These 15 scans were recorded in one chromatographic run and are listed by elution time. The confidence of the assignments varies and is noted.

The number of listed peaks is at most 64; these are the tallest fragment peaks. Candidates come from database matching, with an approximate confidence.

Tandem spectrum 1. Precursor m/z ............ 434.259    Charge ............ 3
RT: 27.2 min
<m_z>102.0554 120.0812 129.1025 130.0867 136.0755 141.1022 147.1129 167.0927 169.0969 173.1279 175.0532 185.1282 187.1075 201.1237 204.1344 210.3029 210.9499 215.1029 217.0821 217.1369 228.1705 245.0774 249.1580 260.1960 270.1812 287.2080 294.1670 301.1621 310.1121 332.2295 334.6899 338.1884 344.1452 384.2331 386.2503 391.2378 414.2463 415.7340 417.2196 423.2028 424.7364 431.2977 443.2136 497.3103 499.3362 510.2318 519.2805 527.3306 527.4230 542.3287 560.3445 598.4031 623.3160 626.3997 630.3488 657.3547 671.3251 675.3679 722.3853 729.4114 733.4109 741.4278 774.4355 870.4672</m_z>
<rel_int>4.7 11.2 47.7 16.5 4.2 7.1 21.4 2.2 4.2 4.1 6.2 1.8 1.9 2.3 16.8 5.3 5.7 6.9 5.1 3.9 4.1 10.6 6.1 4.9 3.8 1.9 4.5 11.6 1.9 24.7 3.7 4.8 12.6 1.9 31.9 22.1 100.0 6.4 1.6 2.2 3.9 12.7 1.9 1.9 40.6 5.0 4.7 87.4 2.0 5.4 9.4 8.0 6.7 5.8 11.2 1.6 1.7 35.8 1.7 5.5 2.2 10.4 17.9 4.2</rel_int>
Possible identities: {"RGSLIVDEVK(+57.02)K": 0.75, "anything else": 0.25}
Identified fragments: 147.11 is y1+, 332.23 is y2+, 431.30 is y3+, 560.34 is y4+, 675.37 is y5+, 338.19 is y5++, 774.44 is y6+, 301.16 is b3+, 414.25 is b4+, 527.33 is b5+, 626.40 is b6+, 741.43 is b7+, 870.47 is b8+, 129.10 is y1-H2O+, 130.09 is y1-NH3+, 542.33 is y4-H2O+, 657.35 is y5-H2O+, 386.25 is a4+, 499.34 is a5+, 598.40 is a6+, 173.13 is internal-SL-CO, 187.11 is internal-VD-CO, 201.12 is internal-SL, 215.10 is internal-VD, 217.08 is internal-DE-CO, 245.08 is internal-DE, 344.15 is internal-VDE, 443.21 is internal-VDEV, 102.06 is imm E

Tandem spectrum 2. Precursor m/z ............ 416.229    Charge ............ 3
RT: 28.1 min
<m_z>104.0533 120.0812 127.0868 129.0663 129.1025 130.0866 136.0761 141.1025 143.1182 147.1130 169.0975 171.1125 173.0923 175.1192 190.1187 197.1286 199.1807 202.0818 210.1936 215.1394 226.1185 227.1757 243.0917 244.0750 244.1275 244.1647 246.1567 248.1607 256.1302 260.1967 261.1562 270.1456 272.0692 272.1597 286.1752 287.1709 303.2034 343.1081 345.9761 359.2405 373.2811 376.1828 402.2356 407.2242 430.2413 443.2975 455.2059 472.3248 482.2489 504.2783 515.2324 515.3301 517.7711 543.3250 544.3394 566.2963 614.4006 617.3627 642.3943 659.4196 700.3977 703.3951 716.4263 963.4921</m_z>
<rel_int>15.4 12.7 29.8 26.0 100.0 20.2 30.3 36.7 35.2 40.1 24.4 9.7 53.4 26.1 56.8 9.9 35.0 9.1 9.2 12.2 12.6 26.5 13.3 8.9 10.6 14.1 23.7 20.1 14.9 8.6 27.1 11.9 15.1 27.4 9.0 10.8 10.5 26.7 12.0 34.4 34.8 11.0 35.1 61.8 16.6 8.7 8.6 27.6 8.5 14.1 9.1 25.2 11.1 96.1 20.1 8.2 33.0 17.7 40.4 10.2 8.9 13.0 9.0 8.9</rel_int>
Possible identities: {"IPASC(+57.02)VLKDNK picked at isotope +2": 0.90}
Monoisotopic mass: 1243.6595 Da; Residues whose order the peaks leave open: S4-C5
Identified fragments: 147.11 is y1+, 261.16 is y2+, 376.18 is y3+, 504.28 is y4+, 617.36 is y5+, 716.43 is y6+, 963.49 is y8+, 482.25 is y8++, 517.77 is y9++, 566.30 is y10++, 129.10 is y1-H2O+, 130.09 is y1-NH3+, 244.13 is y2-NH3+

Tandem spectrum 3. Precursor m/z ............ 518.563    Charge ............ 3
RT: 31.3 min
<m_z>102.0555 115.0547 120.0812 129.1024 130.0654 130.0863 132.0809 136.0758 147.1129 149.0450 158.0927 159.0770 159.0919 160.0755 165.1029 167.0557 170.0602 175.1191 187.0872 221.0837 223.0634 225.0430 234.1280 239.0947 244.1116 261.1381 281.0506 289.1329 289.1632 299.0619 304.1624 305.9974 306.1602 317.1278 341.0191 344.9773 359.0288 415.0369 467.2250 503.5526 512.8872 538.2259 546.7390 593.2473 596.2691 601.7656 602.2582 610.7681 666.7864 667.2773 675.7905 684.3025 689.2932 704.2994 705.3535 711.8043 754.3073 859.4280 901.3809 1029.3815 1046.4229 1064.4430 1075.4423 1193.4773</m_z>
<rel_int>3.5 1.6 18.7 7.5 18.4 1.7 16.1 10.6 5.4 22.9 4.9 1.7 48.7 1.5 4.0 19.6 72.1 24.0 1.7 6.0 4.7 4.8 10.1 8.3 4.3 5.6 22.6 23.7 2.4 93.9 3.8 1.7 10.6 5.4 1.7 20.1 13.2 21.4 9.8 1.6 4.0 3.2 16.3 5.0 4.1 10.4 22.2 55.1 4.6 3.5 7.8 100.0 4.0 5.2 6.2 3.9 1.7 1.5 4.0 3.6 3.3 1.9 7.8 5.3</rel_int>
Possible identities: {"WFQND(-18.01)REEYER": 0.45, "WFQNDRE(-18.01)EYER": 0.40, "anything else": 0.15}
Too few site-determining ions to place the modification firmly.
Identified fragments, assuming the first: 175.12 is y1+, 304.16 is y2+, 467.23 is y3+, 596.27 is y4+, 546.74 is y8++, 610.77 is y9++, 684.30 is y10++, 158.09 is y1-NH3+, 1075.44 is y8-NH3+, 538.23 is y8-NH3++, 601.77 is y9-H2O++, 602.26 is y9-NH3++, 675.79 is y10-NH3++, 306.16 is a2+, 512.89 is precursor-NH3+++, 102.06 is imm E, 120.08 is imm F, 136.08 is imm Y, 159.09 is imm W

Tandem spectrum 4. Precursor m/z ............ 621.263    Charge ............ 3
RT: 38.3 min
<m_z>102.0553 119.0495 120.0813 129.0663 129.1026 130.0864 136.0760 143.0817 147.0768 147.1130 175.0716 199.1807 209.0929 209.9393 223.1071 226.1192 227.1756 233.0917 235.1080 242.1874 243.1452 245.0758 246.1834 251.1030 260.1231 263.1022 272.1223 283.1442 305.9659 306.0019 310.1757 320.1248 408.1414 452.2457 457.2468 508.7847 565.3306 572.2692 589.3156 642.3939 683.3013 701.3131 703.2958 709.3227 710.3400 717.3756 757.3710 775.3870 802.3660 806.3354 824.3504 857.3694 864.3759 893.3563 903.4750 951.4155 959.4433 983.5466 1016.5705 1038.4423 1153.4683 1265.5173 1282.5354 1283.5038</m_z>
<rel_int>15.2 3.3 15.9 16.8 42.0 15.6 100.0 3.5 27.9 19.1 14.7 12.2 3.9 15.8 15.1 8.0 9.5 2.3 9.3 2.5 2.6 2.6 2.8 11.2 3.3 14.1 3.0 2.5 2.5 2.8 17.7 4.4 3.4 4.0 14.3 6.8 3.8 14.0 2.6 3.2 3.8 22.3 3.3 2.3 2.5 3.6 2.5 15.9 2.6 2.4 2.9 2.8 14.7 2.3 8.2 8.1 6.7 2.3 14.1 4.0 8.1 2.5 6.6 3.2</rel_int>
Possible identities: {"SSYNKEDSSYEDFYK": 0.99}
Monoisotopic mass: 1860.7690 Da; Residues whose order the peaks leave open: Y3-K5
Identified fragments: 147.11 is y1+, 310.18 is y2+, 457.25 is y3+, 572.27 is y4+, 701.31 is y5+, 864.38 is y6+, 951.42 is y7+, 1038.44 is y8+, 1153.47 is y9+, 1282.54 is y10+, 175.07 is b2+, 709.32 is b6+, 824.35 is b7+, 129.10 is y1-H2O+, 130.09 is y1-NH3+, 683.30 is y5-H2O+, 320.12 is b3-H2O+, 806.34 is b7-H2O+, 893.36 is b8-H2O+, 147.08 is a2+, 223.11 is internal-SY-CO, 233.09 is internal-SY-H2O, 235.11 is internal-DF-CO, 243.15 is internal-NK, 245.08 is internal-ED, 251.10 is internal-SY, 263.10 is internal-DF, 408.14 is internal-YED, 102.06 is imm E, 120.08 is imm F, 136.08 is imm Y

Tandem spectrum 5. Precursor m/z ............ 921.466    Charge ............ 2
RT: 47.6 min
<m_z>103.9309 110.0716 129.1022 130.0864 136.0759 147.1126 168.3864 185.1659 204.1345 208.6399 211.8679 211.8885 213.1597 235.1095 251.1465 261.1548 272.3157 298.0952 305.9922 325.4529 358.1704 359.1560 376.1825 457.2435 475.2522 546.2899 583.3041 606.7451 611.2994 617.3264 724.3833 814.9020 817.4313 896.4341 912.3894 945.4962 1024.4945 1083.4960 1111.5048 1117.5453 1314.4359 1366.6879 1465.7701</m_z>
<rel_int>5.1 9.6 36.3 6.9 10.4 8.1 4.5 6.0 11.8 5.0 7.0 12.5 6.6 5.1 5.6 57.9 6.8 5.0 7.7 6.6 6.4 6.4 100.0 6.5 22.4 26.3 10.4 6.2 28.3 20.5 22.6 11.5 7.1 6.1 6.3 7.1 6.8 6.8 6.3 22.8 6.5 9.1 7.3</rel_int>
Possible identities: {"IVTC(+57.02)HLGN(+0.98)GASIAAVDGGK picked at isotope +1": 0.90}
Monoisotopic mass: 1839.9149 Da; Residues whose order the peaks leave open: I1-V2, T3-H5, G7-N8, G9-A10
Identified fragments: 147.11 is y1+, 204.13 is y2+, 261.15 is y3+, 376.18 is y4+, 475.25 is y5+, 546.29 is y6+, 617.33 is y7+, 817.43 is y9+, 945.50 is y11+, 1117.55 is y13+, 814.90 is y17++, 213.16 is b2+, 611.30 is b5+, 724.38 is b6+, 896.43 is b8+, 1024.49 is b10+, 1111.50 is b11+, 1366.69 is b14+, 1465.77 is b15+, 129.10 is y1-H2O+, 130.09 is y1-NH3+, 358.17 is y4-H2O+, 359.16 is y4-NH3+, 457.24 is y5-H2O+, 185.17 is a2+, 583.30 is a5+, 298.10 is internal-C(+57.02)H, 110.07 is imm H

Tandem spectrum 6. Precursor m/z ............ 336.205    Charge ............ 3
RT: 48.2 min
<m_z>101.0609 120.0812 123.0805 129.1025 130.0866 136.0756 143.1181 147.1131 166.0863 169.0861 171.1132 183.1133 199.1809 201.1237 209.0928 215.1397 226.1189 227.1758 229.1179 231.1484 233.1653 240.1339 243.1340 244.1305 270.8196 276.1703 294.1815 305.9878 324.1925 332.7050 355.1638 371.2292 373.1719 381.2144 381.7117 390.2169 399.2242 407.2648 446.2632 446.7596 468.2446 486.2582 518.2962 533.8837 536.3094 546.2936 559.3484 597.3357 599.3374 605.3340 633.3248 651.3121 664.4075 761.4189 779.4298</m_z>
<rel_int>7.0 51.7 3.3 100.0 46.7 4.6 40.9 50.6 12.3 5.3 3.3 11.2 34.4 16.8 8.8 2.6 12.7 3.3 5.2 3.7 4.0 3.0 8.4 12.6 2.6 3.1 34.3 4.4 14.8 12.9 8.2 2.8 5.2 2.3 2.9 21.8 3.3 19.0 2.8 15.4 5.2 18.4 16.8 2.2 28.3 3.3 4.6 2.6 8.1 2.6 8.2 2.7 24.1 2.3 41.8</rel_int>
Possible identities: {"LLDKELFK picked at isotope +1": 0.99}
Monoisotopic mass: 1004.5906 Da; Residues whose order the peaks leave open: none
Identified fragments: 147.11 is y1+, 294.18 is y2+, 407.26 is y3+, 536.31 is y4+, 664.41 is y5+, 332.71 is y5++, 779.43 is y6+, 390.22 is y6++, 446.76 is y7++, 227.18 is b2+, 599.34 is b5+, 129.10 is y1-H2O+, 130.09 is y1-NH3+, 276.17 is y2-H2O+, 518.30 is y4-H2O+, 761.42 is y6-H2O+, 381.21 is y6-H2O++, 324.19 is b3-H2O+, 199.18 is a2+, 201.12 is internal-LD-CO, 215.14 is internal-EL-CO, 229.12 is internal-LD, 243.13 is internal-EL, 244.13 is internal-DK, 355.16 is internal-DKE-H2O, 371.23 is internal-KEL, 373.17 is internal-DKE, 486.26 is internal-LDKE, 120.08 is imm F

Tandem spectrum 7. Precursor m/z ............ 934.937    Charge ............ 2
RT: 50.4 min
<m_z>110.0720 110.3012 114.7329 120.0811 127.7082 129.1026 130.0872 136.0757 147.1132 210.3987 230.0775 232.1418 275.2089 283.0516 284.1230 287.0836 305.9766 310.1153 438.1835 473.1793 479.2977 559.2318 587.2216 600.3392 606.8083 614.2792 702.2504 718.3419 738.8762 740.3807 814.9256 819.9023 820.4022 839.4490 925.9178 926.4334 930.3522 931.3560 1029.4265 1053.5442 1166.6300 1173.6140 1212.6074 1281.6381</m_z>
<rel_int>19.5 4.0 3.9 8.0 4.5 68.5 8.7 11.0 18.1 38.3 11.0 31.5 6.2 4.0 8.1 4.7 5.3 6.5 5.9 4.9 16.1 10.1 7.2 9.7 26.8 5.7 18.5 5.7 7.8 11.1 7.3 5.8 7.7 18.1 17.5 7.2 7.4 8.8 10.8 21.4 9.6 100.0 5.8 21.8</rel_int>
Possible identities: {"NDYGHDIDVVTC(+57.02)GFKK picked at isotope +1": 0.99}
Monoisotopic mass: 1866.8570 Da; Residues whose order the peaks leave open: N1-D2, Y3-H5, T11-C12, G13-F14
Identified fragments: 147.11 is y1+, 275.21 is y2+, 479.30 is y4+, 740.38 is y6+, 839.45 is y7+, 1053.54 is y9+, 1166.63 is y10+, 1281.64 is y11+, 819.90 is y14++, 230.08 is b2+, 587.22 is b5+, 702.25 is b6+, 930.35 is b8+, 1029.43 is b9+, 129.10 is y1-H2O+, 130.09 is y1-NH3+, 925.92 is precursor-NH3++, 310.12 is internal-GHD, 473.18 is internal-DYGH, 110.07 is imm H, 120.08 is imm F, 136.08 is imm Y, 820.40 is y14++ M+1, 931.36 is b8+ M+1

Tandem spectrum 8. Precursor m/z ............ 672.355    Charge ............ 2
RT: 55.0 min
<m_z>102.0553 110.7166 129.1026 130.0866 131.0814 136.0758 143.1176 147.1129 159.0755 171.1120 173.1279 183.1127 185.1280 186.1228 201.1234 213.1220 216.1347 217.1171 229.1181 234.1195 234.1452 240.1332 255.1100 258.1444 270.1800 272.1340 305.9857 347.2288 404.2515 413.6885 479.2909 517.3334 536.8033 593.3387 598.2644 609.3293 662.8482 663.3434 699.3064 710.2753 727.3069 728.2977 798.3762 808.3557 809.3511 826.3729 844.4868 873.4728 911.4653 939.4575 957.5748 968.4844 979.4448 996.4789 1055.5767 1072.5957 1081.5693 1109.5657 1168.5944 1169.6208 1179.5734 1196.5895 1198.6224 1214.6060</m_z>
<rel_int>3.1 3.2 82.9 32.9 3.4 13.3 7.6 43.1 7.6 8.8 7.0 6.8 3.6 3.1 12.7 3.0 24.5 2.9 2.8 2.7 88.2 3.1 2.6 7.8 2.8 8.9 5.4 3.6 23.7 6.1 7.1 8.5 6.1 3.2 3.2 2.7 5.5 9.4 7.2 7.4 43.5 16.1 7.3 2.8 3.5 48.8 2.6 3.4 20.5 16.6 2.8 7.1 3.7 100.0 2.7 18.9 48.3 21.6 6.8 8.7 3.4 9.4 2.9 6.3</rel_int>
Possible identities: {"RDYYEVLGISK picked at isotope +1": 0.99}
Monoisotopic mass: 1341.6929 Da; Residues whose order the peaks leave open: R1-D2
Identified fragments: 147.11 is y1+, 234.15 is y2+, 347.23 is y3+, 404.25 is y4+, 517.33 is y5+, 272.13 is b2+, 598.26 is b4+, 727.31 is b5+, 826.37 is b6+, 413.69 is b6++, 939.46 is b7+, 996.48 is b8+, 1109.57 is b9+, 1196.59 is b10+, 129.10 is y1-H2O+, 130.09 is y1-NH3+, 216.13 is y2-H2O+, 217.12 is y2-NH3+, 1168.59 is y10-H2O+, 255.11 is b2-NH3+, 710.28 is b5-NH3+, 808.36 is b6-H2O+, 809.35 is b6-NH3+, 979.44 is b8-NH3+, 1179.57 is b10-NH3+, 699.31 is a5+, 798.38 is a6+, 911.47 is a7+, 968.48 is a8+, 1081.57 is a9+, 662.85 is precursor-H2O++, 663.34 is precursor-NH3++, 143.12 is internal-LG-CO, 171.11 is internal-LG, 173.13 is internal-IS-CO, 183.11 is internal-IS-H2O, 201.12 is internal-IS, 229.12 is internal-EV, 240.13 is internal-GIS-H2O, 258.14 is internal-GIS, 270.18 is internal-VLG, 102.06 is imm E, 136.08 is imm Y

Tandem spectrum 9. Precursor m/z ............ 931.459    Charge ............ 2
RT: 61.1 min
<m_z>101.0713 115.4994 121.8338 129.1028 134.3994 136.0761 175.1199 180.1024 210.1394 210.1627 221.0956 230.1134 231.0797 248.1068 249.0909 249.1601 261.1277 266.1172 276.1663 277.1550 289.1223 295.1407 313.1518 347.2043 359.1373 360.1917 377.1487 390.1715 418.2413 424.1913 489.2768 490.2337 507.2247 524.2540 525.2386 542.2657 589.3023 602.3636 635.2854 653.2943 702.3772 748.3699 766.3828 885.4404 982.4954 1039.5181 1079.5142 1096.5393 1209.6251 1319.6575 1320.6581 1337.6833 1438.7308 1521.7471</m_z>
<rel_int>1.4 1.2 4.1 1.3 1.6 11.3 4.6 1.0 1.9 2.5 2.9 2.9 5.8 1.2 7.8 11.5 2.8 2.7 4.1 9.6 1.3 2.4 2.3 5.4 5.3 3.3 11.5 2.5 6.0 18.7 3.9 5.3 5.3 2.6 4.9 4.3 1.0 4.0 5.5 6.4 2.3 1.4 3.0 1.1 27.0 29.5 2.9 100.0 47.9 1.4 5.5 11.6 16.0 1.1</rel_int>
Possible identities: {"YIM(+15.99)TQLGGPN(-17.03)GELAAATR": 0.70, "anything else": 0.30}
Identified fragments: 175.12 is y1+, 276.17 is y2+, 347.20 is y3+, 418.24 is y4+, 489.28 is y5+, 602.36 is y6+, 885.44 is y9+, 982.50 is y10+, 1039.52 is y11+, 1096.54 is y12+, 1209.63 is y13+, 1337.68 is y14+, 1438.73 is y15+, 277.16 is b2+, 424.19 is b3+, 525.24 is b4+, 653.29 is b5+, 766.38 is b6+, 1079.51 is y12-NH3+, 1320.66 is y14-NH3+, 360.19 is b3-CH4SO+, 507.22 is b4-H2O+, 589.30 is b5-CH4SO+, 635.29 is b5-H2O+, 748.37 is b6-H2O+, 249.16 is a2+, 221.10 is internal-M(+15.99)T-CO, 230.11 is internal-TQ, 231.08 is internal-M(+15.99)T-H2O, 249.09 is internal-M(+15.99)T, 261.13 is internal-IM(+15.99), 359.14 is internal-M(+15.99)TQ-H2O, 377.15 is internal-M(+15.99)TQ, 490.23 is internal-IM(+15.99)TQ, 101.07 is imm Q, 136.08 is imm Y

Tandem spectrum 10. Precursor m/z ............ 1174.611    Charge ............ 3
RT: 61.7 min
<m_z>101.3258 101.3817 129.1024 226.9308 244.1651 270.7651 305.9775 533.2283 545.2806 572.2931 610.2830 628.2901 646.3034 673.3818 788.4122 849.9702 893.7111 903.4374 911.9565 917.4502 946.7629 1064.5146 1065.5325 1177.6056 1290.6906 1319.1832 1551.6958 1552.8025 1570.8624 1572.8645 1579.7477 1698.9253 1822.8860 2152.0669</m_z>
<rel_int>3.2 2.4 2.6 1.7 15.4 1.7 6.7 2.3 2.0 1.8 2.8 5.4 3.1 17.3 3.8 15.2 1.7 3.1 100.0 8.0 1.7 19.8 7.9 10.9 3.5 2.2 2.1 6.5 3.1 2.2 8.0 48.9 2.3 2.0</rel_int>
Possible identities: no peptide assigned

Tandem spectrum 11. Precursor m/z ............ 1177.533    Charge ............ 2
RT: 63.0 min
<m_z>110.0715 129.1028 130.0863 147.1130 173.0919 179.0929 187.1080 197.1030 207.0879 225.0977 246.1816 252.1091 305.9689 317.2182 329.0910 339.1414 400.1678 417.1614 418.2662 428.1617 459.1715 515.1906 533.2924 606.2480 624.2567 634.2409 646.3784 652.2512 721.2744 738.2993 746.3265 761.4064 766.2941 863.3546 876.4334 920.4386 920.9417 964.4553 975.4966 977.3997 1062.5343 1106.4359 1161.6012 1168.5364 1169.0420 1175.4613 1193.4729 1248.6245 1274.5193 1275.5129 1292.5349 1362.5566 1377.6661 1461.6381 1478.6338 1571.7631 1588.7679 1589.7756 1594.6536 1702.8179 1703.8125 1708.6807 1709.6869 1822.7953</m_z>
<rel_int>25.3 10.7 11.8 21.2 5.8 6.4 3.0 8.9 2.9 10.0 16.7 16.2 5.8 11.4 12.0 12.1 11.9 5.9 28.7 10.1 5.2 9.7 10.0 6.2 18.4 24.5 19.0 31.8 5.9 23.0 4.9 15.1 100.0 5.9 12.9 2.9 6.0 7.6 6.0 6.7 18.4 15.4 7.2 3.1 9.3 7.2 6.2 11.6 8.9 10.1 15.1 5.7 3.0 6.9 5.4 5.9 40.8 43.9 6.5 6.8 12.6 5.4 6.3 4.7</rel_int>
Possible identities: {"C(+39.99)AGGVSHNPNESVSVDDLDTAVK": 0.70, "anything else": 0.30}
Identified fragments: 147.11 is y1+, 246.18 is y2+, 317.22 is y3+, 418.27 is y4+, 533.29 is y5+, 646.38 is y6+, 761.41 is y7+, 876.43 is y8+, 975.50 is y9+, 1062.53 is y10+, 1161.60 is y11+, 1248.62 is y12+, 1377.67 is y13+, 1588.77 is y15+, 1702.82 is y16+, 920.44 is y17++, 329.09 is b4+, 428.16 is b5+, 515.19 is b6+, 652.25 is b7+, 766.29 is b8+, 863.35 is b9+, 977.40 is b10+, 1106.44 is b11+, 1193.47 is b12+, 1292.53 is b13+, 1478.63 is b15+, 1708.68 is b17+, 129.10 is y1-H2O+, 130.09 is y1-NH3+, 1571.76 is y15-NH3+, 634.24 is b7-H2O+, 1175.46 is b12-H2O+, 1274.52 is b13-H2O+, 1275.51 is b13-NH3+, 1362.56 is b14-NH3+, 400.17 is a5+, 624.26 is a7+, 738.30 is a8+, 1168.54 is precursor-H2O++, 173.09 is internal-TA, 187.11 is internal-VS, 197.10 is internal-SH-CO, 207.09 is internal-SH-H2O, 225.10 is internal-SH, 252.11 is internal-HN, 339.14 is internal-SHN, 417.16 is internal-SVDD, 459.17 is internal-DDLD, 110.07 is imm H, 920.94 is y17++ M+1, 1589.78 is y15+ M+1, 1703.81 is y16+ M+1, 1709.69 is b17+ M+1

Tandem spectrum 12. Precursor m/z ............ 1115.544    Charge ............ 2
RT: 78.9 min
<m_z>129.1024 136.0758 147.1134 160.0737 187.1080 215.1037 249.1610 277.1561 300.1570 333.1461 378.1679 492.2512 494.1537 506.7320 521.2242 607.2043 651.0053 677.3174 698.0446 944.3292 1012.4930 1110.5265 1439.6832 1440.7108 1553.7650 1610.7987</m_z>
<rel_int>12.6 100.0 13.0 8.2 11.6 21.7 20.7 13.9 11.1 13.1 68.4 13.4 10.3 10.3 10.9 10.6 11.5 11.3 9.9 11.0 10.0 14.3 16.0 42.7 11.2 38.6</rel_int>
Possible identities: {"DVYLEGITDIDEKDIEYAK picked at isotope +1": 0.90}
Monoisotopic mass: 2228.0736 Da; Residues whose order the peaks leave open: D1-V2, L4-G6, I7-I10, D11-A18
Identified fragments: 147.11 is y1+, 1110.53 is y9+, 215.10 is b2+, 378.17 is b3+, 677.32 is b6+, 129.10 is y1-H2O+, 492.25 is y4-H2O+, 187.11 is a2+, 249.16 is internal-YL-CO, 277.16 is internal-YL, 300.16 is internal-LEG, 521.22 is internal-DIEY, 136.08 is imm Y

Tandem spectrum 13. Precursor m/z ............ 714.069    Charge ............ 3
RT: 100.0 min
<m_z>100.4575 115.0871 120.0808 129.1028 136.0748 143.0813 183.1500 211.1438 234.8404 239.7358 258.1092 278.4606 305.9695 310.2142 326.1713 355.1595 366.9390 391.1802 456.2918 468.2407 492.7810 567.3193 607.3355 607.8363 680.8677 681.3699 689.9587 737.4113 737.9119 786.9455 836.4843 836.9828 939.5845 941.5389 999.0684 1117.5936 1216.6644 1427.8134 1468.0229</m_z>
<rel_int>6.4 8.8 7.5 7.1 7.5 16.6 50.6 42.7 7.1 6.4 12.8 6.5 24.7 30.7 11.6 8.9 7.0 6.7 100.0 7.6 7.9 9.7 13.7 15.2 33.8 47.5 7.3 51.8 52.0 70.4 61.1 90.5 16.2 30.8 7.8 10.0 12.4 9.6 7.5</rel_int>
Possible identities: {"AADPIVVLFGATSIGRDLAPR picked at isotope +1": 0.99}
Monoisotopic mass: 2138.1848 Da; Residues whose order the peaks leave open: G10-T12, S13-D17, L18-R21
Identified fragments: 456.29 is y4+, 492.78 is y9++, 607.34 is y12++, 680.87 is y13++, 737.41 is y14++, 786.95 is y15++, 836.48 is y16++, 941.54 is y18++, 999.07 is y19++, 143.08 is b2+, 258.11 is b3+, 355.16 is b4+, 468.24 is b5+, 567.32 is b6+, 115.09 is a2+, 183.15 is internal-PI-CO, 211.14 is internal-PI, 310.21 is internal-PIV, 326.17 is internal-DPI, 120.08 is imm F, 607.84 is y12++ M+1, 681.37 is y13++ M+1, 737.91 is y14++ M+1, 836.98 is y16++ M+1

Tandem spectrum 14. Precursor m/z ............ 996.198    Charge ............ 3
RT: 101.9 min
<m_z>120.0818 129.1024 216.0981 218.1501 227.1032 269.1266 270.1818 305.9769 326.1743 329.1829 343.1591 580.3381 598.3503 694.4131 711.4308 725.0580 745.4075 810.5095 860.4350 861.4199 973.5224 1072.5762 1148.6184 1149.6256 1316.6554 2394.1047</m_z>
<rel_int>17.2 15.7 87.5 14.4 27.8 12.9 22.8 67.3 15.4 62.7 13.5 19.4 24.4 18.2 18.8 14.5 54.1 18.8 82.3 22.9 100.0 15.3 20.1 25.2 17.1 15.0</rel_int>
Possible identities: {"SQLIGVIVPEVSDSFVNEVLN(+0.98)GIEEVAK picked at isotope +1": 0.90}
Monoisotopic mass: 2984.5594 Da; Residues whose order the peaks leave open: S1-Q2, I4-V6, P9-E18, G22-V26, A27-K28
Identified fragments: 218.15 is y2+, 745.41 is y7+, 860.44 is y8+, 973.52 is y9+, 1072.58 is y10+, 216.10 is b2+, 329.18 is b3+, 598.35 is b6+, 711.43 is b7+, 810.51 is b8+, 129.10 is y1-H2O+, 580.34 is b6-H2O+, 694.41 is b7-NH3+, 227.10 is internal-PE, 270.18 is internal-IGV, 343.16 is internal-VNE, 120.08 is imm F

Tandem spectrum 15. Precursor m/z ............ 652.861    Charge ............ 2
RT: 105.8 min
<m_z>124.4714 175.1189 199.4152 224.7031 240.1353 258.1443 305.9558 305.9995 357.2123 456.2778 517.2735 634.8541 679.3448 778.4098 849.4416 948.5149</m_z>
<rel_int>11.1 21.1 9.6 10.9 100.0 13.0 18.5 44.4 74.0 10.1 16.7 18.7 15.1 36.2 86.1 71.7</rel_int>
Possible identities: {"(+43.01)-TIVVAVEEFVR": 0.90}
Monoisotopic mass: 1303.7136 Da; Residues whose order the peaks leave open: T1-I2, E7-V10
Identified fragments: 175.12 is y1+, 679.34 is y5+, 778.41 is y6+, 849.44 is y7+, 948.51 is y8+, 258.14 is b2+, 357.21 is b3+, 456.28 is b4+, 240.14 is b2-H2O+

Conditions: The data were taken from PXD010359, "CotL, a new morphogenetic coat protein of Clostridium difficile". Source organism: Clostridioides difficile 630. Sample conditions: strain: 630; material: spores; extract: total spore proteins, urea 8 M. Proteins were subjected to digestion with trypsin. Mass spectrometer Q Exactive HF, fragmentation HCD.